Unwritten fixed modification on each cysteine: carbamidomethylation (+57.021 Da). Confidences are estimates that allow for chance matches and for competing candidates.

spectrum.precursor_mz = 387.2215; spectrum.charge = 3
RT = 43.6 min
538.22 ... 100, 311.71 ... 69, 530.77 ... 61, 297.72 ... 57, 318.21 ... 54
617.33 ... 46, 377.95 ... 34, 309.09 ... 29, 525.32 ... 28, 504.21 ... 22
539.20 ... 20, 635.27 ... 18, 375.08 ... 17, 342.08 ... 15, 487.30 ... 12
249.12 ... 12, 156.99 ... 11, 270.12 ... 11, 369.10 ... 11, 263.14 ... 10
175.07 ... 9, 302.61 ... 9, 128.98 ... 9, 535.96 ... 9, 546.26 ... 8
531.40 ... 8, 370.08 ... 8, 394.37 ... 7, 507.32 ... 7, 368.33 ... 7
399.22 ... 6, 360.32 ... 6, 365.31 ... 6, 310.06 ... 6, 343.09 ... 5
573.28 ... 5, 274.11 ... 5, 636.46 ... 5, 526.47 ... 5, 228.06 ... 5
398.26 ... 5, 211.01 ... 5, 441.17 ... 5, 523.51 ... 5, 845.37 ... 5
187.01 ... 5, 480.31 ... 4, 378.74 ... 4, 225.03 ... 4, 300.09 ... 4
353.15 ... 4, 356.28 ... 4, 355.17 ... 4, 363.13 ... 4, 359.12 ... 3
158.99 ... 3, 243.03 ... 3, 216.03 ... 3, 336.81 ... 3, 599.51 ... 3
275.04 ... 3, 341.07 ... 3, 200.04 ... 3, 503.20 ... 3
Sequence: VSKPLPPYMK [99%]
Formula: C55H90N12O13S | Monoisotopic mass: 1158.6471 Da | Mass error: -3.8 ppm | Cleavages seen: 7 of 9 | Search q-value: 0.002 | Protein: Polyamine aminopropyltransferase (speE, A0A7V9Z849) | Neutral mass: 1158.643 Da | Residues whose order the peaks leave open: Y8-K10
Annotation: 128.98 is y1-H2O, 158.99 is a2, 187.01 is b2, 263.14 is b5++, 302.61 is b6-H2O++, 311.71 is b6++, 318.21 is y5++, 360.32 is b7++, 375.08 is y6++, 441.17 is y3, 487.30 is y8++, 525.32 is b5, 526.47 is b5 isotope, 530.77 is y9++, 538.22 is y4, 539.20 is y4 isotope, 635.27 is y5, 636.46 is y5 isotope, 845.37 is y7

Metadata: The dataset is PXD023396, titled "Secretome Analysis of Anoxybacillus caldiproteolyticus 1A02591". Biological source: Thermaerobacillus caldiproteolyticus. The digesting enzyme was trypsin. The instrument was LTQ Orbitrap Elite, and the fragmentation method was CID. MS2 resolution: low (0.5 m/z tolerance).